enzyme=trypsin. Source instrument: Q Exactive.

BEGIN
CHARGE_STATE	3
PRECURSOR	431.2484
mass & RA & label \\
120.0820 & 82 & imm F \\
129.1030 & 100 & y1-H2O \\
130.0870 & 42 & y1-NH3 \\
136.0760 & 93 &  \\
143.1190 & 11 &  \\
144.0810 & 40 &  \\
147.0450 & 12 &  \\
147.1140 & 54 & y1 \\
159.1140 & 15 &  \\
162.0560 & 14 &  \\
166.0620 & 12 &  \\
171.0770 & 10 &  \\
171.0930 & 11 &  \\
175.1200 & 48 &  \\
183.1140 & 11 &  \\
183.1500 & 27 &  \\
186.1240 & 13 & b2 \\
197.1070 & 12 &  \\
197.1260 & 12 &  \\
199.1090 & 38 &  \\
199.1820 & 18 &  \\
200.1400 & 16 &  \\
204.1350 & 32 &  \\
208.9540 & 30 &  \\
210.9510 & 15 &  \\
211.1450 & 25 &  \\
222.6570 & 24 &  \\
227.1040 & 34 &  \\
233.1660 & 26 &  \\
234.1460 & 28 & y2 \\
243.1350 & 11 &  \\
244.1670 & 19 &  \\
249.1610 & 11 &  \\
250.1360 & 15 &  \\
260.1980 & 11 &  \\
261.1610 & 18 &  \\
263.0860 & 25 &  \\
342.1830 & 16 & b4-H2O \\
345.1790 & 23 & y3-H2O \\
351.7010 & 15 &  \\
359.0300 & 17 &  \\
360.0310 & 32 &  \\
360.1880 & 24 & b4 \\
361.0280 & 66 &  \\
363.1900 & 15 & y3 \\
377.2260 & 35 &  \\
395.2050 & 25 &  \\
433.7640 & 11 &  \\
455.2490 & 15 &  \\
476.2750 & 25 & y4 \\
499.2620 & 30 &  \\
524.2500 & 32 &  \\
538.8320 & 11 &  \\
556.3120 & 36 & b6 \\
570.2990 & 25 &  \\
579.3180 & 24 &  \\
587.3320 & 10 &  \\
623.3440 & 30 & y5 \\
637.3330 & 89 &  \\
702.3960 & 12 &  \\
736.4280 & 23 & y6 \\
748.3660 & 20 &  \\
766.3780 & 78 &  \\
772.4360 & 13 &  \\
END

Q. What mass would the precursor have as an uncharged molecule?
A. M = (m/z − 1.00728) × 3 = 1290.723 Da.

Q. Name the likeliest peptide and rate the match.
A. KGSSPVLFIESK
Certainty: firm

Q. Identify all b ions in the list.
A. b2, b4 and b6.

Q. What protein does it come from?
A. Beta-galactosidase 10 (BGAL10, Q9FN08), residues 495 to 506 (other genes whose proteins hold it: 3).

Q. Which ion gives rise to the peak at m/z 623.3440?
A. m/z: 623.3440 | Ion: y5 | Description: the last 5 residues (FIESK), charge 1+